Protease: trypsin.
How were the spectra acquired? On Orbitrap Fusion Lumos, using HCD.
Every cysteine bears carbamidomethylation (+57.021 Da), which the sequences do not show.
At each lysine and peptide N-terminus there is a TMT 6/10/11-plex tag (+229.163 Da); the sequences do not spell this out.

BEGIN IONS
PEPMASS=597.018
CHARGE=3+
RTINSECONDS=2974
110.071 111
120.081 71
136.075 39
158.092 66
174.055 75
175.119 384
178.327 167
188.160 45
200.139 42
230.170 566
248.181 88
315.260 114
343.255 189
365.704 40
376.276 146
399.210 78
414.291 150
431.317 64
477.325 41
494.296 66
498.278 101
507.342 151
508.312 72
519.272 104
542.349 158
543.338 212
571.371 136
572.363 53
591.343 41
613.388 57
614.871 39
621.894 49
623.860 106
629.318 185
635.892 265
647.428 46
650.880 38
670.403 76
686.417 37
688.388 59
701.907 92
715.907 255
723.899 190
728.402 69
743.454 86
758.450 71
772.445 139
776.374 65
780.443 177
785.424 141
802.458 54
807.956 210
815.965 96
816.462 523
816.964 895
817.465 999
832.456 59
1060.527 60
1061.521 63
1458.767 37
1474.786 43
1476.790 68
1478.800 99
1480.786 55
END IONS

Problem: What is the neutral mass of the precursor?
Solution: Taking the proton mass 1.00728 off the m/z and then multiplying by 3 gives 1788.032 Da.

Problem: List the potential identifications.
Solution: LAELKQECLAR (confidence 99%)

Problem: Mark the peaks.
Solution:
mz,ion
175.12,y1+
519.27,y4+
776.37,y6+
623.86,y8++
688.39,y9++
723.90,y10++
343.26,b1+
414.29,b2+
543.34,b3+
507.34,b5++
571.37,b6++
635.89,b7++
715.91,b8++
772.45,b9++
158.09,y1-NH3+
315.26,a1+
591.34,precursor-NH3+++
230.17,cleaved tag

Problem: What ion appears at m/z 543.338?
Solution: What appears at m/z 543.338 is b3+, namely the first 3 residues (LAE), charge 1+.

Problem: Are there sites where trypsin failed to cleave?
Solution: The number of missed sites is 1: after K5.